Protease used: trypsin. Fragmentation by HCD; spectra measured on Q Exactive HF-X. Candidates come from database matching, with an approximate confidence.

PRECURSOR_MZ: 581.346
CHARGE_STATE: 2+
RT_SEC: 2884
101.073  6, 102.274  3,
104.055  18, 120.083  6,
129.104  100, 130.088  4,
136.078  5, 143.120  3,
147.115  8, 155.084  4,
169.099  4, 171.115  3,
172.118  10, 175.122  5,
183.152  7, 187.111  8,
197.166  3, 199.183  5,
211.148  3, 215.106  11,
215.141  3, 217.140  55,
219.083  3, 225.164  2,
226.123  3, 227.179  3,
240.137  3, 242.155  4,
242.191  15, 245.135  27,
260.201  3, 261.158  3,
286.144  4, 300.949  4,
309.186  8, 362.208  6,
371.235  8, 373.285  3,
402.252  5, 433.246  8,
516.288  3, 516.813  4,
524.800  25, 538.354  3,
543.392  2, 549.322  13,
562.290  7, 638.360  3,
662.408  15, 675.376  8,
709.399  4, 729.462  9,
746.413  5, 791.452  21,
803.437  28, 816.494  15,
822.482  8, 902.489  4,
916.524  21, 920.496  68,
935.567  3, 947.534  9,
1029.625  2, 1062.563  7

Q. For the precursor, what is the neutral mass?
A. 1160.677 Da, the result of (m/z minus 1.00728) times 2.

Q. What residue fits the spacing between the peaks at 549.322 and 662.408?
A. The observed gap, 113.086, agrees with the residue mass of leucine or isoleucine (L/I), 113.084.

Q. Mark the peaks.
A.
- 120.08: imm(F)
- 175.12: y1
- 225.16: b2-NH3
- 242.19: b2
- 371.24: b3
- 402.25: y3
- 516.29: y8-NH3++
- 524.80: y8++
- 549.32: y4
- 662.41: y5
- 791.45: y6
- 902.49: y7-H2O
- 920.50: y7

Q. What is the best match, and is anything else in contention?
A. LKEELFNLR (confident)

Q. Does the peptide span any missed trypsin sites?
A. Missed cleavage count: 1; located after K2.

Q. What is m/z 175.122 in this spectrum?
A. Peak m/z 175.122 -> y1: the last residue (R), charge 1+.

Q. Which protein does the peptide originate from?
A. Large ribosomal subunit protein uL29 (rpmC, A0A1D2L5H8, Brochothrix thermosphacta), residues 21 to 29.